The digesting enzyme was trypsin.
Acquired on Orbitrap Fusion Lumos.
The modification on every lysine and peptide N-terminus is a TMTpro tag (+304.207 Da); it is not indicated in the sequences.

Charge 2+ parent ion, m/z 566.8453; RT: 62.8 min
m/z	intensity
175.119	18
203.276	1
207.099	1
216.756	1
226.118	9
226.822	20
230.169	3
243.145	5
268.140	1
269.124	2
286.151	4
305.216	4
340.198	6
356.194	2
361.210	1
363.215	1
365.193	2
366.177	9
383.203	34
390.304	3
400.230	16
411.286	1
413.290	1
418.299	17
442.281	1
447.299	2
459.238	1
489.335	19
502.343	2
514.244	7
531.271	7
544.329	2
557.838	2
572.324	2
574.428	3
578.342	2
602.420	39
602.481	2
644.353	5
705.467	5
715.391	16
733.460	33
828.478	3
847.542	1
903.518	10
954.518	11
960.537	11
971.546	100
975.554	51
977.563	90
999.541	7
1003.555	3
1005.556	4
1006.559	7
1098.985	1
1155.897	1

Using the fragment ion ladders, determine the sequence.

Converting the precursor at m/z 566.8453 (2+) to neutral mass gives 1131.676 Da.

From a start of water plus a proton (19.018), the y ions read from the C-terminal end:
y1 175.119: +156.101 = R
y3 400.230: +225.111 = a gap, perhaps P + Q
y4 531.271: +131.041 = M
y5 644.353: +113.082 = L/I
y6 715.391: +71.038 = A
How far from the last y ion to MH+? 417.29 = L/I with the terminal +304.21

b series | from N-terminus | start H+ (1.007):
b1 418.299: +417.292 = L/I with the terminal +304.21
b2 489.335: +71.036 = A
b3 602.420: +113.085 = L/I
b4 733.460: +131.040 = M
From: last b ion; to: whole peptide (MH+ - H2O); difference: 381.21 = an unread stretch

These singly charged ions give only part of the sequence: LALM[gap 225.111]R. I and L are not distinguished.

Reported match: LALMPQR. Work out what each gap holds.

225.111: PQ, 225.111 by calculation
Peptide mass: 1131.676 Da (calculated).

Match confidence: near certain, 98%
Matched peaks:
175.119 → y1
286.151 → y2-NH3
305.216 → cleaved tag
383.203 → y3-NH3
390.304 → a1
400.230 → y3
418.299 → b1
489.335 → b2
514.244 → y4-NH3
531.271 → y4
557.838 → parent-H2O^2+
574.428 → a3
602.420 → b3
644.353 → y5
705.467 → a4
715.391 → y6
733.460 → b4